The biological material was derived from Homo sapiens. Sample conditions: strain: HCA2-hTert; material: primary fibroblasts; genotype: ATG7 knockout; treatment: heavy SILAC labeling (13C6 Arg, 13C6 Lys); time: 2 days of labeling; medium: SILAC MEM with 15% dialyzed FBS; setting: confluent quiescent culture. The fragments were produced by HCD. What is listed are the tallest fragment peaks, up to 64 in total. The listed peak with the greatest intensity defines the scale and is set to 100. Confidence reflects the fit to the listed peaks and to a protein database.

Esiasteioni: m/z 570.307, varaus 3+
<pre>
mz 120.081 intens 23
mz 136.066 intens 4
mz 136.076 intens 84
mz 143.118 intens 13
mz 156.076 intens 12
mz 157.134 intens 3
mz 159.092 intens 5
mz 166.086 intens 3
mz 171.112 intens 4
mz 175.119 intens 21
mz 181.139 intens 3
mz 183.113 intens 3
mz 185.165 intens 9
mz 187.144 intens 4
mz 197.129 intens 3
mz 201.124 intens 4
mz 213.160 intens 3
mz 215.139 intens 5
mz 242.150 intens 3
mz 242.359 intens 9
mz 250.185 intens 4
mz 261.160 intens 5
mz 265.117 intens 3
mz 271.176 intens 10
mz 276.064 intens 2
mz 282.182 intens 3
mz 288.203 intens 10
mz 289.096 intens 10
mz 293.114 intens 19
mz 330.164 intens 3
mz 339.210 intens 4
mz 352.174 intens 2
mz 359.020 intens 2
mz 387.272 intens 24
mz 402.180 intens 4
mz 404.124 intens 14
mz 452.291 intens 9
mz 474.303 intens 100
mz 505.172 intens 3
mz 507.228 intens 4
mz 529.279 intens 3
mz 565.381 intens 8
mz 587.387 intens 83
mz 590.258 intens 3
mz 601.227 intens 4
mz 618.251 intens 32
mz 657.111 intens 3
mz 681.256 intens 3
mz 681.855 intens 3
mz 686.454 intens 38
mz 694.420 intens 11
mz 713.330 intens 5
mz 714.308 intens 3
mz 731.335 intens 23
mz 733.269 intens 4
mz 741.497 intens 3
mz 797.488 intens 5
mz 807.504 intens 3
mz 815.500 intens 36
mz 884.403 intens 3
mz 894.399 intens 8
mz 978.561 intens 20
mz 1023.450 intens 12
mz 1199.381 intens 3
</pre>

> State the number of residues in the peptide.
14 residues.

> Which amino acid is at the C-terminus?
R = arginine.

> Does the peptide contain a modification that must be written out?
Yes. Mods: carbamidomethylation on C4.

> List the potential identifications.
LTDC(cam)QIYEVLSVIR
Conf.: 99%

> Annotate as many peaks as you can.
136.076 [immonium Y], 175.119 [y1], 183.113 [int. LS-H2O], 185.165 [int. VL-CO], 187.144 [a2], 197.129 [b2-H2O], 201.124 [int. LS], 213.160 [int. VL], 215.139 [b2], 242.150 [int. QI], 265.117 [int. YE-CO], 271.176 [y2-NH3], 276.064 [int. DC(cam)], 288.203 [y2], 289.096 [int. C(cam)Q], 293.114 [int. YE], 330.164 [b3], 387.272 [y3], 402.180 [int. C(cam)QI], 404.124 [int. DC(cam)Q], 474.303 [y4], 505.172 [int. TDC(cam)Q], 587.387 [y5], 590.258 [a5], 601.227 [b5-NH3], 618.251 [b5], 681.855 [y11-NH3++], 686.454 [y6], 713.330 [b6-H2O], 714.308 [b6-NH3], 731.335 [b6], 797.488 [y7-H2O], 815.500 [y7], 894.399 [b7], 978.561 [y8], 1023.450 [b8]